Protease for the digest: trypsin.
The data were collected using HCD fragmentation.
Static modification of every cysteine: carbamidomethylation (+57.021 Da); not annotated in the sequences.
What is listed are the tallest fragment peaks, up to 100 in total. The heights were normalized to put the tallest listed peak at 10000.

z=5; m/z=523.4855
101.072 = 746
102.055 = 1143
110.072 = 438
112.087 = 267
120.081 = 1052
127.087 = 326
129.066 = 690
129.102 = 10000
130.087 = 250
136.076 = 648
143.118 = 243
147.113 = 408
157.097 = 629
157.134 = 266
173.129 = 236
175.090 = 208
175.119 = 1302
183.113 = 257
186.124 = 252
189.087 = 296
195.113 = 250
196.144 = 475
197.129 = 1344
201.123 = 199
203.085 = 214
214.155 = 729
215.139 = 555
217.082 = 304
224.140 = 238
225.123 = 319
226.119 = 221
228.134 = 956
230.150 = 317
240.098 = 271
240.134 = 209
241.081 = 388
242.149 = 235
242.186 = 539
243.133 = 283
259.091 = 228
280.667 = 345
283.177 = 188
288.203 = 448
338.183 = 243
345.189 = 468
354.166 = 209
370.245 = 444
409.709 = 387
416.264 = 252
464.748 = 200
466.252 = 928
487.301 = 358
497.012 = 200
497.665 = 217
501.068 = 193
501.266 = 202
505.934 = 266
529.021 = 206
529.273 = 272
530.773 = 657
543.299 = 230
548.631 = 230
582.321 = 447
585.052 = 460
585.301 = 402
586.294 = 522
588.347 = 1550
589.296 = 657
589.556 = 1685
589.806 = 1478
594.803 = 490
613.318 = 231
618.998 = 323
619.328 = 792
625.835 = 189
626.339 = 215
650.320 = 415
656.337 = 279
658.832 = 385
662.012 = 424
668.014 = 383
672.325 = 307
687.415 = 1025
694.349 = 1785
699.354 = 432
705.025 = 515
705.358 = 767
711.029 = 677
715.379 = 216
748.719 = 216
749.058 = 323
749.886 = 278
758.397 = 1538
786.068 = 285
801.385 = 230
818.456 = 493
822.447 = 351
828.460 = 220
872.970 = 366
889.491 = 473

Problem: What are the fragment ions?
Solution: 175.119 -> y1 +R, 280.667 -> y4++ +QTR, 345.189 -> y5++ +E, 409.709 -> y6++ +E, 466.252 -> y7++ +L, 530.773 -> y8++ +E, 594.803 -> y9++ +Q, 658.832 -> y10++ +Q, 694.349 -> y11++ +A, 758.397 -> y12++ +K, 505.934 -> y12+++, 822.447 -> y13++ +K, 548.631 -> y13+++, 872.970 -> y14++ +T, 668.014 -> y16+++ +EQ, 711.029 -> y17+++ +E, 748.719 -> y18+++ +I, 242.186 -> b2 +LK, 370.245 -> b3 +Q, 543.299 -> y4-NH3, 801.385 -> y6-NH3, 586.294 -> y9-NH3++, 650.320 -> y10-NH3++, 749.886 -> y12-NH3++, 889.491 -> b15-H2O++, 101.072 -> immonium Q, 102.055 -> immonium E, 112.087 -> immonium R-NH3, 749.058 -> y18+++ 13C

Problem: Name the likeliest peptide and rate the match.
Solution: LKQIEEQTKKAQQELEEQTRR
ID confidence: secure